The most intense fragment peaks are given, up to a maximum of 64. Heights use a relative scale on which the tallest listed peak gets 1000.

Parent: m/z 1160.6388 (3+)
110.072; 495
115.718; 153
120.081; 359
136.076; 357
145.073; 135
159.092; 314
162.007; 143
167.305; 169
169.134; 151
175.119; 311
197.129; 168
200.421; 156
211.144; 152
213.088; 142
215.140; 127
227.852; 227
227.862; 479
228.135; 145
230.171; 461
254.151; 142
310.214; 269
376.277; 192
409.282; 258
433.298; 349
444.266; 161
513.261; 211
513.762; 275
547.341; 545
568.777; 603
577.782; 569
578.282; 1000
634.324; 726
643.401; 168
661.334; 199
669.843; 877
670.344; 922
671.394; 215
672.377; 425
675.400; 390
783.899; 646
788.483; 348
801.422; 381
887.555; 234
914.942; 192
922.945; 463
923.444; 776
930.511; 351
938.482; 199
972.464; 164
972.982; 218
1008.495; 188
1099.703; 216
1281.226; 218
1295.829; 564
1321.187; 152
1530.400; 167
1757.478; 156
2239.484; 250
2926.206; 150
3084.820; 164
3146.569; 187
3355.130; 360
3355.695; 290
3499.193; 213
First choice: (tmt)-VDIDEHSELALDYDVAAVPVLVVLQNGK(tmt)
Chance of being right: 0.99
Also possible: none
PTMs: a TMT 6/10/11-plex tag on the N-terminus and a TMT 6/10/11-plex tag on K28
Calculated monoisotopic mass: 3478.8965 Da
Precursor error: -0.6 ppm
Intensity explained: 59%
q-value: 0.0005
Protein match: GEO01508p1 (Dmel\CG8993, Q9W022)
Measured neutral mass: 3478.895 Da
Identified fragments: 670.34 [b10++ M+1] | 669.84 [b10++] | 923.44 [b14++ M+1] | 634.32 [b9++] | 783.90 [b12++] | 568.78 [b8-H2O++] | 577.78 [b8++] | 1295.83 [y10] | 547.34 [y3] | 110.07 [imm H] | 922.95 [b14++] | 230.17 [whole tag] | 672.38 [b4] | 675.40 [y4] | 801.42 [b5] | 136.08 [imm Y] | 433.30 [y2] | 788.48 [y5] | 310.21 [int(PVL)] | 409.28 [int(VPVL)] | 887.56 [y6] | 1099.70 [y8] | 513.26 [b7++] | 938.48 [b6] | 376.28 [y1] | 197.13 [int(VP)] | 444.27 [b2] | 169.13 [int(VP-CO)]

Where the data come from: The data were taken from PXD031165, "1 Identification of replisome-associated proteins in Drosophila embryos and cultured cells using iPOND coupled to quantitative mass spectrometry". The sample was obtained from Drosophila melanogaster. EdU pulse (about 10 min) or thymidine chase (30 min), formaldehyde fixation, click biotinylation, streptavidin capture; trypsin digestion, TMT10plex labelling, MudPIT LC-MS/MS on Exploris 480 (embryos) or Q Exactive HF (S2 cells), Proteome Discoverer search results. Sample conditions: extract: iPOND streptavidin pull-down of EdU-labelled nascent chromatin; multiplexed conditions: EdU pulse and thymidine chase replicates. The peptides come from proteins digested with trypsin. Fragmentation: HCD.